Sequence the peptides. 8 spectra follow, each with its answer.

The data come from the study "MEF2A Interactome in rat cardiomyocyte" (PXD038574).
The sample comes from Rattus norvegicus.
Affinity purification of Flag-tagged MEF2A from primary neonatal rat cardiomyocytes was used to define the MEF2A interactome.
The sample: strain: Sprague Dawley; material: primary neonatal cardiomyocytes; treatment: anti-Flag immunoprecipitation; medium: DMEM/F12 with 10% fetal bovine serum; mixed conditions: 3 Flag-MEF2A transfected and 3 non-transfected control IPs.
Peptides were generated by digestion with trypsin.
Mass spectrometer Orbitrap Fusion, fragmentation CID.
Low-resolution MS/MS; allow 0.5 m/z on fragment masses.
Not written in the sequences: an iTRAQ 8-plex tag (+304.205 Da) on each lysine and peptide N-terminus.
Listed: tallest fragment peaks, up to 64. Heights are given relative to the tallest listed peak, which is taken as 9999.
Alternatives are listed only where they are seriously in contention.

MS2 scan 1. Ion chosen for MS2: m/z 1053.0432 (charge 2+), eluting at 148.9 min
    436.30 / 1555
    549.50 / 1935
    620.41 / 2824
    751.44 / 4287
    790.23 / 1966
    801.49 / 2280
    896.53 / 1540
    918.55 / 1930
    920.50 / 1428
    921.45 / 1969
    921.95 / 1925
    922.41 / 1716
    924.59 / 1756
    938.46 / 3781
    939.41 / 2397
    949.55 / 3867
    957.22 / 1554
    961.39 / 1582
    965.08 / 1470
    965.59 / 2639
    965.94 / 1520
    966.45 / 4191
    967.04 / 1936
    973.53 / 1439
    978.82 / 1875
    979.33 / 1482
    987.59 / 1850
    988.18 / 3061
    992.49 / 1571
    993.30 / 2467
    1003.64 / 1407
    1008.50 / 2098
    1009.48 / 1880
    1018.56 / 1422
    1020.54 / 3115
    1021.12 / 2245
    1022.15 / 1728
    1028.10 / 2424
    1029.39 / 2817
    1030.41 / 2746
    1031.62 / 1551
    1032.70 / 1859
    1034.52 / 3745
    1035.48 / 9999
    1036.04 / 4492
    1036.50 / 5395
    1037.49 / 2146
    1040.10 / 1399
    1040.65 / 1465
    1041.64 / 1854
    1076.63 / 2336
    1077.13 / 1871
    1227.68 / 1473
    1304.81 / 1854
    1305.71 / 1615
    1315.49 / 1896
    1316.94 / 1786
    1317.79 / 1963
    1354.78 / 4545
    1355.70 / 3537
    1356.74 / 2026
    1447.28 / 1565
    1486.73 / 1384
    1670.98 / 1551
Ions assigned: {"436.30": "b1", "549.50": "b2", "620.41": "b3", "751.44": "b4", "801.49": "y7", "1076.63": "b7", "1304.81": "b9", "1305.71": "b9 13C", "1354.78": "y12", "1355.70": "y12 13C"}
Rank 1: MLAMPLDLDALSPEER (0.90)

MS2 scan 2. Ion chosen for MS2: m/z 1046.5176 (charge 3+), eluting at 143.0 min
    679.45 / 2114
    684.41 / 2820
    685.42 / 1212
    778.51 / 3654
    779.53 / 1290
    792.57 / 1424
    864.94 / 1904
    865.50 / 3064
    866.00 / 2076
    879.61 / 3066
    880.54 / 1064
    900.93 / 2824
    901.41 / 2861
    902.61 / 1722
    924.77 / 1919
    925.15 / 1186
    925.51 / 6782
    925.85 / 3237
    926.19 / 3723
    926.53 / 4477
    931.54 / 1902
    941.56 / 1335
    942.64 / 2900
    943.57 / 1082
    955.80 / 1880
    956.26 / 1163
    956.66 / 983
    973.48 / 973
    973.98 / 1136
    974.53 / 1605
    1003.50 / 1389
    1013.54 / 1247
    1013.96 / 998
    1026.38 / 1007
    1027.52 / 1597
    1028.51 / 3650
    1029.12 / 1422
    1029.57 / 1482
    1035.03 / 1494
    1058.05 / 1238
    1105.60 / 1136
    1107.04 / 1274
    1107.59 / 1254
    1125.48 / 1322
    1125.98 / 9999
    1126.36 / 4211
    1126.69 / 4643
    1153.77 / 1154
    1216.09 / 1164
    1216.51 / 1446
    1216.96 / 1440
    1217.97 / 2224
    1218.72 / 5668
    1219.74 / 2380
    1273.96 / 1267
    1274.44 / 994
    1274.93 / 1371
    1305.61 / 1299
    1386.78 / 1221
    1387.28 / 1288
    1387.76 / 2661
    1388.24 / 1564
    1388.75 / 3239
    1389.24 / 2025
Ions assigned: {"679.45": "b3", "792.57": "b4", "879.61": "b5", "880.54": "b5 13C", "1003.50": "y9", "1105.60": "b7", "1218.72": "b8 or y11", "1305.61": "y12", "1386.78": "b10", "1389.24": "b23²⁺"}
Rank 1: LNFLSPELPAVAEFSTNETMGHSADR (0.90)

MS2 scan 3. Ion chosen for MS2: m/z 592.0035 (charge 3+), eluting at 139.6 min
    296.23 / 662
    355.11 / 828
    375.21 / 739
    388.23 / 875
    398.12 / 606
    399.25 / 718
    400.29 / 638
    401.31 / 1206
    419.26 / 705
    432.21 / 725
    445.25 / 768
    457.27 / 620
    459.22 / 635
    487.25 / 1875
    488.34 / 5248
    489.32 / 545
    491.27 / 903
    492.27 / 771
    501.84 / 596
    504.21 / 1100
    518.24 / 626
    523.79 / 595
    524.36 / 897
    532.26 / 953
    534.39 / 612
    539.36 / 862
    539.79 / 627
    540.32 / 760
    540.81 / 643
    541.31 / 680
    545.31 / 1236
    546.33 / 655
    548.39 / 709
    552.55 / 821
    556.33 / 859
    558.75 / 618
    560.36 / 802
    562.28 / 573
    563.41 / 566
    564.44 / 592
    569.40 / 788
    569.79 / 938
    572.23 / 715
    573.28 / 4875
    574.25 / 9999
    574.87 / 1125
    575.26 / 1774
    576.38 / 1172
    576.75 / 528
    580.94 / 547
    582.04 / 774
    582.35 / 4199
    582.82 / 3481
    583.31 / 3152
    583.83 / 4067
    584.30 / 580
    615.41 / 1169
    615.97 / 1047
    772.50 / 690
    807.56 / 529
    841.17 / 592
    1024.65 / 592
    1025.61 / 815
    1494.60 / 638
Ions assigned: {"432.21": "y3", "501.84": "b6²⁺", "545.31": "y4", "558.75": "b7²⁺", "564.44": "y9²⁺", "615.41": "b8²⁺", "772.50": "y6"}
Rank 1: VDQEIINIIQER (0.90)

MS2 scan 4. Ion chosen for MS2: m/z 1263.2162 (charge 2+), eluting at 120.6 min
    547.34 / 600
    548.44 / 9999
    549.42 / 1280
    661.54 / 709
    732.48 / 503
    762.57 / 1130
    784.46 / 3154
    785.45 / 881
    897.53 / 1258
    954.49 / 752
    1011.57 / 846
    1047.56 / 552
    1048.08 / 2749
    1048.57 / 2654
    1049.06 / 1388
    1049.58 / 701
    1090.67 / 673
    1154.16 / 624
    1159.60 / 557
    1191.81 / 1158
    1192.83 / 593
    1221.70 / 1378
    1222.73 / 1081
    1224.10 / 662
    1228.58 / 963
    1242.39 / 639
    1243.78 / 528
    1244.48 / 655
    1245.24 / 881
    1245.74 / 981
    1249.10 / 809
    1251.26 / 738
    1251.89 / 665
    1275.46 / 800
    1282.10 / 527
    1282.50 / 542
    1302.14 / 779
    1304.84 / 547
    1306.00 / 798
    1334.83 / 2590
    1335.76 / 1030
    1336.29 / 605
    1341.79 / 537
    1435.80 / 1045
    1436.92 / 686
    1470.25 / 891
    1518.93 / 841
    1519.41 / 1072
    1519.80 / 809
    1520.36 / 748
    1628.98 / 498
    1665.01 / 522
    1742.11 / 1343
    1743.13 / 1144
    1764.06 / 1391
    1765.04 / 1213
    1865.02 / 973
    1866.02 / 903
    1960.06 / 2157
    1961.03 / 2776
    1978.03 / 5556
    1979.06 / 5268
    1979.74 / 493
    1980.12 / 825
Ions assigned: {"548.44": "y2", "549.42": "y2 13C", "661.54": "y3", "762.57": "y4", "784.46": "b5", "785.45": "b5 13C", "897.53": "b6", "954.49": "b7", "1011.57": "b8", "1191.81": "y8", "1192.83": "y8 13C", "1221.70": "b10", "1222.73": "b10 13C", "1304.84": "y9", "1334.83": "b11", "1335.76": "b11 13C", "1435.80": "b12", "1436.92": "b12 13C", "1518.93": "b13-H2O", "1628.98": "y13", "1665.01": "b14", "1742.11": "y14", "1743.13": "y14 13C", "1764.06": "b15", "1765.04": "b15 13C", "1865.02": "b16", "1866.02": "b16 13C", "1960.06": "b17-H2O", "1961.03": "b17-H2O 13C", "1978.03": "b17", "1979.06": "b17 13C"}
Rank 1: GSYGDLGGPIITTQVTIPK (0.99)

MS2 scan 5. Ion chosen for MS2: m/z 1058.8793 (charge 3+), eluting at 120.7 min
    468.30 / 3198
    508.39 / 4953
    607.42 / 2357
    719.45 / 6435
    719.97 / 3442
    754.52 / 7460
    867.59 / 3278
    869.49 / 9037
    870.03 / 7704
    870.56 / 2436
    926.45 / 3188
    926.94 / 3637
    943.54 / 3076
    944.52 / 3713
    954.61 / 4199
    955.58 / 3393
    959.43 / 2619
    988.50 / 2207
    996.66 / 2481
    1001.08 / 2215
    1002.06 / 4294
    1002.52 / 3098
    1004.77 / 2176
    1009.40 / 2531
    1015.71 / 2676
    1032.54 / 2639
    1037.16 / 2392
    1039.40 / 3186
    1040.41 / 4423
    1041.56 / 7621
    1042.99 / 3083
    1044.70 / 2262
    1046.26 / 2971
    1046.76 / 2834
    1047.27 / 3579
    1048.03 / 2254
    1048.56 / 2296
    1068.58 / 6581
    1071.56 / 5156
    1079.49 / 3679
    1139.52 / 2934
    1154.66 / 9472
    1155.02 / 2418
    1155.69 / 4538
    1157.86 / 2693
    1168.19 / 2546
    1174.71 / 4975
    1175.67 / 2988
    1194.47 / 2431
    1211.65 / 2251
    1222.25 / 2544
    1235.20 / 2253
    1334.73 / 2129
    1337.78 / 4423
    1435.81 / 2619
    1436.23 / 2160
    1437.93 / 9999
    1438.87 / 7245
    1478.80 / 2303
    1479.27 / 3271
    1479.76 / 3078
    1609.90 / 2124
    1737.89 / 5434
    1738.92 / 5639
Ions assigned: {"468.30": "b1", "508.39": "y2", "607.42": "y3", "719.45": "y11²⁺", "754.52": "y4", "867.59": "y5", "869.49": "b14²⁺", "988.50": "b7", "996.66": "y6", "1001.08": "y16²⁺", "1002.06": "b17-H2O²⁺", "1039.40": "b18²⁺", "1154.66": "y8 or b20²⁺", "1174.71": "b9", "1175.67": "b9 13C", "1337.78": "b10", "1437.93": "y11", "1438.87": "y11 13C", "1609.90": "b13", "1737.89": "b14", "1738.92": "b14 13C"}
Rank 1: YGGPPPDSVYSGQQPSVGTEIFVGK (0.99)

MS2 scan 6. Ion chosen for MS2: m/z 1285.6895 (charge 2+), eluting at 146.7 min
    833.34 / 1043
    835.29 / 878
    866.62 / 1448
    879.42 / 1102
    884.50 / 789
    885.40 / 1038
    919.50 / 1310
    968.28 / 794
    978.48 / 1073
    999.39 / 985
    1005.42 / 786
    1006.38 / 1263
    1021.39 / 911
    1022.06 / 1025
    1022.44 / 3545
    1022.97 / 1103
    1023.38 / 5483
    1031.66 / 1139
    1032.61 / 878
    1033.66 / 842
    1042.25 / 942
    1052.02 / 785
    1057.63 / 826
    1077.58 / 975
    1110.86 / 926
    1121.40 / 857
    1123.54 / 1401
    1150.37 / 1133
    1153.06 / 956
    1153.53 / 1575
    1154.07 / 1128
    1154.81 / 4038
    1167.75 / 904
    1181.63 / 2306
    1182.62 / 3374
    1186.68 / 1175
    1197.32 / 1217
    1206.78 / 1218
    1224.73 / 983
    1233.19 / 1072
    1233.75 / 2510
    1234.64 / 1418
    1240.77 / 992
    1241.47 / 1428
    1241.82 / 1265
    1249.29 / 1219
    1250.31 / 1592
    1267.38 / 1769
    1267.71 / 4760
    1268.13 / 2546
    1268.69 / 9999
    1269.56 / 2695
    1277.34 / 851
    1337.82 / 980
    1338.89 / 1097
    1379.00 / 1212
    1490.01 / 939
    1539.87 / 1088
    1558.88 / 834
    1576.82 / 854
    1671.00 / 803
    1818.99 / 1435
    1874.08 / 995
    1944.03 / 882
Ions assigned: {"866.62": "y6", "1031.66": "b6", "1032.61": "b6 13C", "1123.54": "y8", "1206.78": "y9-H2O", "1224.73": "y9", "1233.75": "b8", "1234.64": "b8 13C", "1337.82": "y10", "1539.87": "y12", "1558.88": "b11-H2O", "1576.82": "b11", "1944.03": "b15-H2O"}
Rank 1: NLQEEISDLTEQLGSTGK (0.90)

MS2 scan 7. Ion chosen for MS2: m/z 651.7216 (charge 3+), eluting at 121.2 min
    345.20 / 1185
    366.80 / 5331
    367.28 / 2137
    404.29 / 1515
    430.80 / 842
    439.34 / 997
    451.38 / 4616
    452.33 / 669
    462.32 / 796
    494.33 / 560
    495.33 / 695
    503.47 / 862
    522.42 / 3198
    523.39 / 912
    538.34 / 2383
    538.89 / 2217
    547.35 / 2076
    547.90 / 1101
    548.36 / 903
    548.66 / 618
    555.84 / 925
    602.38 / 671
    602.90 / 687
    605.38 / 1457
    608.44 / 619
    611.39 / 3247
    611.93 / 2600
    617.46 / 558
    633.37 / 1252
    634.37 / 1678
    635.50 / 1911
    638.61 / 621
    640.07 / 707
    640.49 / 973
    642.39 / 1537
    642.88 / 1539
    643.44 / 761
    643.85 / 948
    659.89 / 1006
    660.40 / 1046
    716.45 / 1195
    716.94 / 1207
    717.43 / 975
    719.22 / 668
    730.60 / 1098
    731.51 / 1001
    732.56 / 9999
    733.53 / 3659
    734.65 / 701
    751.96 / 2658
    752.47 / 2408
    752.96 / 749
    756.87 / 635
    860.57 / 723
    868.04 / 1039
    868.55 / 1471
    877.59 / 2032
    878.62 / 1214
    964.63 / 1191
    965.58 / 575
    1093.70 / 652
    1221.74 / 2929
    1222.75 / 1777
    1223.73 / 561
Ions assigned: {"366.80": "y4²⁺", "404.29": "b1", "430.80": "y5²⁺", "451.38": "y1", "452.33": "y1 13C", "495.33": "y6²⁺", "503.47": "b2", "522.42": "y2", "523.39": "y2 13C", "547.35": "b7²⁺", "602.38": "b8-H2O²⁺", "611.39": "b8²⁺", "635.50": "y3", "659.89": "b9²⁺", "716.45": "b10²⁺", "730.60": "b4", "732.56": "y4", "733.53": "y4 13C", "751.96": "b11²⁺", "877.59": "b5", "878.62": "b5 13C", "964.63": "b6", "965.58": "b6 13C", "1093.70": "b7", "1221.74": "b8", "1222.75": "b8 13C"}
Rank 1: VVNLFSEQPLAK (0.99)

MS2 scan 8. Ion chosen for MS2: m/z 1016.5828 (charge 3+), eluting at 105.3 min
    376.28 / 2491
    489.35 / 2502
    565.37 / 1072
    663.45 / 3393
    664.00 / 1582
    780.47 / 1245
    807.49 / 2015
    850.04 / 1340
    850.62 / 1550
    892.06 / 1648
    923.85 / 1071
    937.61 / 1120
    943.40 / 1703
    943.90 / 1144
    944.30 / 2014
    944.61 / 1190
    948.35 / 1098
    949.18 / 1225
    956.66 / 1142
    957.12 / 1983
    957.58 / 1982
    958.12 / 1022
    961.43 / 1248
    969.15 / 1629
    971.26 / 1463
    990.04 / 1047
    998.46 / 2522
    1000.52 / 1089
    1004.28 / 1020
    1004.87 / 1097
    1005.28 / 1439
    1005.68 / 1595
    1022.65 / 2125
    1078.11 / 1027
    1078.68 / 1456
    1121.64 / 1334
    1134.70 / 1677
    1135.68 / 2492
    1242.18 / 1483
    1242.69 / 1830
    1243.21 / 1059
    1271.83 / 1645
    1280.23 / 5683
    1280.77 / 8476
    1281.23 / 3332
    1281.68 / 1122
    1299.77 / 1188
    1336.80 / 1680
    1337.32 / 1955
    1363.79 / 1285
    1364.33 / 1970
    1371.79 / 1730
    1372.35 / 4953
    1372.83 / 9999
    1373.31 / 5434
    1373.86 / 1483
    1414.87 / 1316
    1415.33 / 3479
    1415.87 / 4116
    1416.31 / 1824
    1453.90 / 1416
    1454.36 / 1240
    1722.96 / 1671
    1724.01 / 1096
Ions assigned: {"376.28": "b1", "489.35": "b2", "565.37": "y3", "663.45": "b7²⁺", "780.47": "b5", "807.49": "y5", "850.04": "b10²⁺", "957.12": "b12²⁺", "1004.87": "b13-H2O²⁺", "1022.65": "y7", "1078.11": "y14²⁺", "1121.64": "b15²⁺", "1134.70": "y15²⁺", "1135.68": "y8", "1242.69": "b17²⁺", "1280.23": "y18²⁺", "1336.80": "y19²⁺", "1722.96": "y13", "1724.01": "y13 13C"}
Rank 1: ALPGHLKPFETLLSQNQGGK (0.99)